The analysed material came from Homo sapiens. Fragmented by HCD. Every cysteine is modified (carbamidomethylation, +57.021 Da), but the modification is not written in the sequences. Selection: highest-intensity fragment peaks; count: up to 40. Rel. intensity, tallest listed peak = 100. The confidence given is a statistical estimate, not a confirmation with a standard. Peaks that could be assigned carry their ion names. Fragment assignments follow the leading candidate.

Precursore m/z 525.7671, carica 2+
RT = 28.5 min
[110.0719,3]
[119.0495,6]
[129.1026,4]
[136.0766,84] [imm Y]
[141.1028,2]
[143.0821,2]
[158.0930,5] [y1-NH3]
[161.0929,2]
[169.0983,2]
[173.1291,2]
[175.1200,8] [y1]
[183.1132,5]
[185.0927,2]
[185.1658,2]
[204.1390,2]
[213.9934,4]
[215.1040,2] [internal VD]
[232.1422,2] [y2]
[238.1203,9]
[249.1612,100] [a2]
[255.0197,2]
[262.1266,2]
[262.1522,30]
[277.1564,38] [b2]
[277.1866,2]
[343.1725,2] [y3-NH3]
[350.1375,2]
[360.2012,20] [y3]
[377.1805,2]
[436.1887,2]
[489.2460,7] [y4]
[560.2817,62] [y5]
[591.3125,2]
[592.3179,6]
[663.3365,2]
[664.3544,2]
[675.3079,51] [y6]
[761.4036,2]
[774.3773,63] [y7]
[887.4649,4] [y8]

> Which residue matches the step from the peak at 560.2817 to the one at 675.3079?
The distance between the peaks is 115.0262, which fits the residue mass of aspartate (D), 115.0269.

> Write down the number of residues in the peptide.
Peptide length = 9 residues.

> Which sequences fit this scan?
  YLVDAEQGR - 99%

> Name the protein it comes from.
ER membrane protein complex subunit 1 (EMC1, Q8N766), residues 672 to 680.

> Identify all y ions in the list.
y1, y2, y3, y4, y5, y6, y7 and y8.

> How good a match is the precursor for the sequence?
By calculation the m/z is 525.7644, which means an error of +5.2 ppm.